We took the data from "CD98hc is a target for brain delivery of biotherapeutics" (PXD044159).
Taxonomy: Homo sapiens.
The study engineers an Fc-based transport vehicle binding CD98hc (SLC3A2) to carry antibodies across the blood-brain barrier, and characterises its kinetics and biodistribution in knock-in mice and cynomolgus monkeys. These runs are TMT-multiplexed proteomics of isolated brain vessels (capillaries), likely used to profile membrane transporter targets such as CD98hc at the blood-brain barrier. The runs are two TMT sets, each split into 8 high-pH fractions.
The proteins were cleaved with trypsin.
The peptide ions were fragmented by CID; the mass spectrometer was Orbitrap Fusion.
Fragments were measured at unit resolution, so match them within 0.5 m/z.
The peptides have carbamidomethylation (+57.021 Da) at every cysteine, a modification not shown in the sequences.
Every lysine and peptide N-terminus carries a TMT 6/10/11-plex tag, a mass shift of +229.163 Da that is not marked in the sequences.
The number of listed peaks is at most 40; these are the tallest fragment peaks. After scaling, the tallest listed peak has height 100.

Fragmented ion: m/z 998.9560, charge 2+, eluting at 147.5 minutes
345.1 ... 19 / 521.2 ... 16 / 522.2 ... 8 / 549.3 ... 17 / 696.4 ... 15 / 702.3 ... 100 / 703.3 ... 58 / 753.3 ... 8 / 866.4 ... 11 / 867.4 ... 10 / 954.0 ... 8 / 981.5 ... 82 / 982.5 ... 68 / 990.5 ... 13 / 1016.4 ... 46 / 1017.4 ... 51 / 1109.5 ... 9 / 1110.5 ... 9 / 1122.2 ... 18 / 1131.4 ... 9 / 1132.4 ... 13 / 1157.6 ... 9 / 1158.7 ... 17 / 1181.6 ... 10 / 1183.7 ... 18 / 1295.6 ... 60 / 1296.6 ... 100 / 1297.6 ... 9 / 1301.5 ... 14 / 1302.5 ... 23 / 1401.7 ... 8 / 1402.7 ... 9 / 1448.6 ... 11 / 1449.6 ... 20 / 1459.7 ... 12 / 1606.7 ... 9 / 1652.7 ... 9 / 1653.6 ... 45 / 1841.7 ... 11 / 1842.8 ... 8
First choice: DGFFGLDQADYFGCR, 0.99
Modifications: only the fixed ones
Molecular formula: C87[13C]4H126N21[15N]O27S
Theoretical neutral mass: 1995.8988 Da
Mass error: -0.7 ppm
Organism: Homo sapiens
Precursor neutral mass: 1995.897 Da
Stretches of unproven order: G2-F3, A9-D10, Y11-R15
Marked peaks: [(702.3, "y(5)"), (1016.4, "y(8)"), (1131.4, "y(9)"), (1301.5, "y(11)"), (1448.6, "y(12)"), (1652.7, "y(14)"), (345.1, "b(1)"), (549.3, "b(3)"), (696.4, "b(4)"), (753.3, "b(5)"), (866.4, "b(6)"), (981.5, "b(7)"), (1109.5, "b(8)"), (1295.6, "b(10)"), (521.2, "y(4)-H2O"), (703.3, "y(5) M+1")]